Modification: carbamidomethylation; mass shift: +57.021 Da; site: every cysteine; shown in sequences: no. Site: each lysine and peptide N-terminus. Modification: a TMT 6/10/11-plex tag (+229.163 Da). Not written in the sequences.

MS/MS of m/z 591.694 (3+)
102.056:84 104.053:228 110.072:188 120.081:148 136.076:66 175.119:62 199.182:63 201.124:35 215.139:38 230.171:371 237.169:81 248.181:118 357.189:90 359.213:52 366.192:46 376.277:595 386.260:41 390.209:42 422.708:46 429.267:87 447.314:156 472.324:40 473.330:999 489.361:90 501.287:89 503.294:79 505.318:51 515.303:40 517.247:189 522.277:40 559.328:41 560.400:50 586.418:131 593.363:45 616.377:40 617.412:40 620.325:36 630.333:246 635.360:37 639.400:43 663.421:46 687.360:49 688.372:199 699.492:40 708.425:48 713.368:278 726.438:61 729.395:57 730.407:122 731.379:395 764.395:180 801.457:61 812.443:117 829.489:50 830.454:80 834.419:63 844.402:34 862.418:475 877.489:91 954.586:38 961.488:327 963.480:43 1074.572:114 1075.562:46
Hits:
1) GDDITMVLILPK (99%)
Elemental formula: C75[13C]8H143N15[15N]2O22S
Theoretical neutral mass: 1772.0523 Da
Measured neutral mass: 1772.060 Da
Marked peaks: y1 376.277, y2 473.330, y2^2 237.169, y3 586.418, y4 699.492, b3 517.247, b4 630.333, b5 731.379, b6 862.418, b7 961.488, b8 1074.572, b5-H2O 713.368, b6-H2O 844.402, a6 834.419, internal IT 215.139, imm. M 104.053, tag ion 230.171

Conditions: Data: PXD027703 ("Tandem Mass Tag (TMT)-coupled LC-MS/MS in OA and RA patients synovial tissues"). Sample organism: Homo sapiens. The protease used was trypsin. Measured on Q Exactive (HCD).